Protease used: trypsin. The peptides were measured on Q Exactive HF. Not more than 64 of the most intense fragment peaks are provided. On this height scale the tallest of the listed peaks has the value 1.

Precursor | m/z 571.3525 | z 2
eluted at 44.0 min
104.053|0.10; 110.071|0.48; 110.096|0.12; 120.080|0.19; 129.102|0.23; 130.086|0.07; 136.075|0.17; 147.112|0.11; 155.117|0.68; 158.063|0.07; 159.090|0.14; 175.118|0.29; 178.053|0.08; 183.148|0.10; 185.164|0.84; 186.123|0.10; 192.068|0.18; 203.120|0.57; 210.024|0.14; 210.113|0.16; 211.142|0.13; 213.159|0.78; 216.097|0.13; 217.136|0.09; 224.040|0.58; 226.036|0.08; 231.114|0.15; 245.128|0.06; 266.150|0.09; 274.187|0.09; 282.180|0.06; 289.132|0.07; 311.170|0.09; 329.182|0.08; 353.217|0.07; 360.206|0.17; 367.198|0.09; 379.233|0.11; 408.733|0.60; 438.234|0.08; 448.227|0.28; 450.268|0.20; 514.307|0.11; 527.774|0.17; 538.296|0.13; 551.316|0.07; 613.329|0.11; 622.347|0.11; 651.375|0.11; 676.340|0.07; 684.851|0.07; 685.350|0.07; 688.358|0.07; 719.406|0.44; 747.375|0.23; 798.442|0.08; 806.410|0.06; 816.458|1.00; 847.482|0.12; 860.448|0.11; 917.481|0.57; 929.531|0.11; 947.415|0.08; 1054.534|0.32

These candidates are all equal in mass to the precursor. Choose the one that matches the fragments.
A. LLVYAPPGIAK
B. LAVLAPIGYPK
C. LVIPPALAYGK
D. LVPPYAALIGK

Result: C, LVIPPALAYGK.

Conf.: 0.99
Peak assignments: 816.458 -> y8, 185.164 -> a2, 213.159 -> b2, 408.733 -> y8²⁺, 719.406 -> y7, 129.102 -> y1-H2O, 450.268 -> internal PPALA, 360.206 -> y7²⁺, 136.075 -> imm(Y), 379.233 -> internal IPPA, 147.112 -> y1, 622.347 -> y6, 613.329 -> internal PPALAY, 186.123 -> y2-H2O, 266.150 -> internal PPA, 367.198 -> y3, 438.234 -> y4, 130.086 -> y1-NH3, 353.217 -> internal PALA, 551.316 -> y5, 282.180 -> internal PAL